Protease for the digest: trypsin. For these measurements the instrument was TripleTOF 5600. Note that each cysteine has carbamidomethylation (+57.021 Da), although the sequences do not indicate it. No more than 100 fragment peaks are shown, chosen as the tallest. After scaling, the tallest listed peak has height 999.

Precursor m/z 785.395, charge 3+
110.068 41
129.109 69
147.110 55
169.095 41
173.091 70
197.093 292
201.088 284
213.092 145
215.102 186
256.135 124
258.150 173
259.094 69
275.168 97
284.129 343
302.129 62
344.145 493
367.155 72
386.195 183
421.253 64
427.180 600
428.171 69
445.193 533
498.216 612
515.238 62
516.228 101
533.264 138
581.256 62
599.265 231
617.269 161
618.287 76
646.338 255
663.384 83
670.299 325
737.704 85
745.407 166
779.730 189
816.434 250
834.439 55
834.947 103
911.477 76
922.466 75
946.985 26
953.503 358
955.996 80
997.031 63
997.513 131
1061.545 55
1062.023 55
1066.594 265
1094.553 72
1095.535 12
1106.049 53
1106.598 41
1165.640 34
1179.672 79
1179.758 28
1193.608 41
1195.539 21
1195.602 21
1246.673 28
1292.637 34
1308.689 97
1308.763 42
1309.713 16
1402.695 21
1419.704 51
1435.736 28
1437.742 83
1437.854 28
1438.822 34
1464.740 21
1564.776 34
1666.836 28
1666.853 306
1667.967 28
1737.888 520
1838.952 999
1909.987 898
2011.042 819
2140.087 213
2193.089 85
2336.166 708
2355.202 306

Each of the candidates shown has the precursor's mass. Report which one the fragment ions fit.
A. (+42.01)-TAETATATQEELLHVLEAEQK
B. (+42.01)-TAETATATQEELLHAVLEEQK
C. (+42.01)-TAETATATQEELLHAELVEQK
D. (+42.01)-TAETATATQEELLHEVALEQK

The peptide is (+42.01)-TAETATATQEELLHAVLEEQK (B). For the b and y ions, the match counts are 19 for A, 23 for B, 20 for C and 19 for D.

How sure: 99%
Ions assigned:
ion	m/z
y1	147.110
int. TA	173.091
b2-H2O	197.093
int. AE	201.088
b2	215.102
y2-NH3	258.150
int. EE	259.094
y2	275.168
b3	344.145
int. LHAV	421.253
b4-H2O	427.180
b4	445.193
b5-H2O	498.216
y4-H2O	515.238
b5	516.228
y4	533.264
b6-H2O	599.265
b6	617.269
y5	646.338
b7-H2O	670.299
y20^3	737.704
y6	745.407
precursor-NH3^3	779.730
y7	816.434
b17^2	911.477
y17-NH3^2	946.985
y8	953.503
y18-H2O^2	997.031
y18-NH3^2	997.513
y19-H2O^2	1061.545
y19-NH3^2	1062.023
y9	1066.594
b20-H2O^2	1095.535
y20^2	1106.049
y10	1179.672
y12	1437.742
y14	1666.853
y15	1737.888
y16	1838.952
y17	1909.987
y18	2011.042
y19	2140.087
y20-H2O	2193.089